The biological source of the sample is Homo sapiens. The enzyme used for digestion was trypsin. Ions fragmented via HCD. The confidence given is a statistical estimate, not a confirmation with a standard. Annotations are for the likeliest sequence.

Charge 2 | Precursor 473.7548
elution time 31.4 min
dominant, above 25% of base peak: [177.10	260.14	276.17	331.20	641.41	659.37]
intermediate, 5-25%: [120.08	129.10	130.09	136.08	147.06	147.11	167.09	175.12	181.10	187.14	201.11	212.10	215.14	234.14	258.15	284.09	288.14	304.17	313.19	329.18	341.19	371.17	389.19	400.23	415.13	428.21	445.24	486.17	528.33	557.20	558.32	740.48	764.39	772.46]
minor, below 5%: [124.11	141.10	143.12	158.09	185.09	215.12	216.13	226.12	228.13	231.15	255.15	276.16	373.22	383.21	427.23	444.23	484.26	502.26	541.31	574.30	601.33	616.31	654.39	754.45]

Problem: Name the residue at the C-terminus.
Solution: Lysine [K].

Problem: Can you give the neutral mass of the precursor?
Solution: A neutral mass of 945.495 Da follows from (m/z − 1.00728) × 2.

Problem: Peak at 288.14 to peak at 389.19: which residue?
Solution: gap=101.05; residue=threonine (T); residue mass=101.05

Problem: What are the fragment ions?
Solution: {"147.11": "y1", "234.14": "y2", "331.20": "y3", "445.24": "y4", "558.32": "y5", "659.37": "y6", "772.46": "y7", "288.14": "b2", "389.19": "b3", "616.31": "b5", "129.10": "y1-18", "130.09": "y1-17", "216.13": "y2-18", "313.19": "y3-18", "427.23": "y4-18", "428.21": "y4-17", "754.45": "y7-18", "371.17": "b3-18", "484.26": "b4-18", "147.06": "a1", "260.14": "a2", "185.09": "int PS", "187.14": "int LT-28", "212.10": "int NP", "215.14": "int LT", "228.13": "int IN", "329.18": "int TIN"}

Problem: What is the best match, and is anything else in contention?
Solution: (carb)-MLTINPSK
Confidence: very high, 99%